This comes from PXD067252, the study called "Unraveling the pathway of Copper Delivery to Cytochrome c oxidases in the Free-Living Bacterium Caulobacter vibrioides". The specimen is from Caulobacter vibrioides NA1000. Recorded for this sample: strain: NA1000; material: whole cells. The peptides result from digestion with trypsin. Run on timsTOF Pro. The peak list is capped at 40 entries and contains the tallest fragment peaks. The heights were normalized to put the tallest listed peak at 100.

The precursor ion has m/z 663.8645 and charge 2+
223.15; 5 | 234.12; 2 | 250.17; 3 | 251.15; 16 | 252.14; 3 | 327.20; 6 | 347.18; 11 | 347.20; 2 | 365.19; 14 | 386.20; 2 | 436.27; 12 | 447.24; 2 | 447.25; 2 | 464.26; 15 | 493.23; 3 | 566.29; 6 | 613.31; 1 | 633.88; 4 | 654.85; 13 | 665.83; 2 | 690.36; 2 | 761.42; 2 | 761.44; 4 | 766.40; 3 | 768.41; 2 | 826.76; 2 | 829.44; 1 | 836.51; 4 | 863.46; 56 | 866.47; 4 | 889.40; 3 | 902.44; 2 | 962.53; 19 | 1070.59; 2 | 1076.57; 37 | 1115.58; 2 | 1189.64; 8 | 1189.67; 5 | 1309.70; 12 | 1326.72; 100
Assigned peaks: 223.15: a2+ | 251.15: b2+ | 327.20: int. LNV | 347.18: b3-H2O+ | 365.19: b3+ | 386.20: y3-NH3+ | 436.27: a4+ | 447.24: b4-NH3+ | 464.26: b4+ | 566.29: y4+ | 654.85: prec-H2O++ | 761.44: b7+ | 863.46: y7+ | 962.53: y8+ | 1076.57: y9+ | 1189.67: y10+ | 1326.72: prec+
Putative peptide: HLNVPSIYVER
Conf.: almost certain
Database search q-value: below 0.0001
Protein match: Orotate phosphoribosyltransferase (pyrE, B8H621)
Organism: Caulobacter vibrioides
Precursor neutral mass: 1325.714 Da